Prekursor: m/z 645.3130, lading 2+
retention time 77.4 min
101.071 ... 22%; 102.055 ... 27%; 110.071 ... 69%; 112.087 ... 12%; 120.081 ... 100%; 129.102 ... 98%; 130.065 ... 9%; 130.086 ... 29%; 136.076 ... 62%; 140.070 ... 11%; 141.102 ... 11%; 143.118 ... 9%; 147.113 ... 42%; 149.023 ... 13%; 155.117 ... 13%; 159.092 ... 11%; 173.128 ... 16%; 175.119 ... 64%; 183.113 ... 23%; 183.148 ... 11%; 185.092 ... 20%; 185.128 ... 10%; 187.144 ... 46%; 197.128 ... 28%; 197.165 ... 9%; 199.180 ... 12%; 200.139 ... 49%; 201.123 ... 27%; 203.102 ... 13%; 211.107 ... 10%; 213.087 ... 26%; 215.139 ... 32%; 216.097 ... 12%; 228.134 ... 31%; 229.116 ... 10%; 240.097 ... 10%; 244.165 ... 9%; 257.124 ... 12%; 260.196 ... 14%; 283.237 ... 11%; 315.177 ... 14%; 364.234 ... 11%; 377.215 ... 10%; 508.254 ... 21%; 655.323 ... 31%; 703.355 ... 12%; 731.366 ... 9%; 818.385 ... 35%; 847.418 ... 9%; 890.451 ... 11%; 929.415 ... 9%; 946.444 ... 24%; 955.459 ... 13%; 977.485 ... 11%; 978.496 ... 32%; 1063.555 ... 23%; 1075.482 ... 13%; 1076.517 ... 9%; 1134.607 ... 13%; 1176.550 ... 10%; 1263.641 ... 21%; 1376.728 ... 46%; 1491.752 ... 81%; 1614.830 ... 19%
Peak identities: [(175.12, "y1 +R"), (377.22, "y3 +TT"), (508.25, "y4 +M"), (655.32, "y5 +F"), (818.39, "y6 +Y"), (946.44, "y7 +Q"), (1075.48, "y8 +E"), (215.14, "b2 +LT"), (929.42, "y7-NH3"), (197.13, "b2-H2O"), (187.14, "a2"), (101.07, "imm. Q"), (102.06, "imm. E"), (112.09, "imm. R-NH3"), (120.08, "imm. F"), (136.08, "imm. Y")]
Sequence: LTEQYFMTTR - very strong, 99%
Modified residues: none
Elemental formula: C57H88N14O18S
Theoretical neutral mass: 1288.6122 Da
Precursor mass error: -0.6 ppm
Share of listed intensity explained: 35%
Cleavages seen: 7 of 9
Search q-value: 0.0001
Protein: Eukaryotic translation initiation factor 3 subunit L (A0A5K4FC02)
Position in protein: 46-55
Species: Schistosoma mansoni
Residues the ladder does not order: L1-T2

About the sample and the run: Species of origin: Schistosoma mansoni. Sample details: material: male head; time: adult, 45 days after mouse infection; sex: male. Protease: trypsin.